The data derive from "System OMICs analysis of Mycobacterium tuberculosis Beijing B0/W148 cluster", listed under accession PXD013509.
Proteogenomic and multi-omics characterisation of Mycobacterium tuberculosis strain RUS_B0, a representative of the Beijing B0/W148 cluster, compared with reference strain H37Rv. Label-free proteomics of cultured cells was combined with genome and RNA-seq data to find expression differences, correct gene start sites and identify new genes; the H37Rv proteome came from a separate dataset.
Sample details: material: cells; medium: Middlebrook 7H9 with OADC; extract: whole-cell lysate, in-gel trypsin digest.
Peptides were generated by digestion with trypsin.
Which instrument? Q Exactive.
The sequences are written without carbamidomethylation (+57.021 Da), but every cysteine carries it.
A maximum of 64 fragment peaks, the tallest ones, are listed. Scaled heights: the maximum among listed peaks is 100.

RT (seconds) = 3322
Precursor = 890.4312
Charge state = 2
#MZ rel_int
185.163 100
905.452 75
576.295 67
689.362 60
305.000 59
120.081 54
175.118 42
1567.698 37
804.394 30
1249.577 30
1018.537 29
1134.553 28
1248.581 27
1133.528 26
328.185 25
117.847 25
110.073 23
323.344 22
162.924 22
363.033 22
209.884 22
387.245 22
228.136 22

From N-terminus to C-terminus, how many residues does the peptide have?
15 residues long.

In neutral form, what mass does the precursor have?
Neutral mass = 2 × (m/z − 1.00728) = 1778.848 Da.

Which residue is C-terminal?
Arginine [R].

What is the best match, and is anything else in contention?
LVDGFDDLTDITYHR, 99%

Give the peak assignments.
185.163 -> a2+ | 905.452 -> y7+ | 576.295 -> y4+ | 689.362 -> y5+ | 120.081 -> Imm-F | 175.118 -> y1+ | 1567.698 -> y13+ | 804.394 -> y6+ | 1249.577 -> y10+ isotope | 1018.537 -> y8+ | 1248.581 -> y10+ | 328.185 -> b3+ | 110.073 -> Imm-H

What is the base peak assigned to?
The peak at m/z 185.163 is the ion a2+, which here means the first 2 residues (LV), charge 1+, minus CO.

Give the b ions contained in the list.
b3.

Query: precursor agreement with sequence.
The theoretical m/z is 890.4310, which gives an error of +0.2 ppm.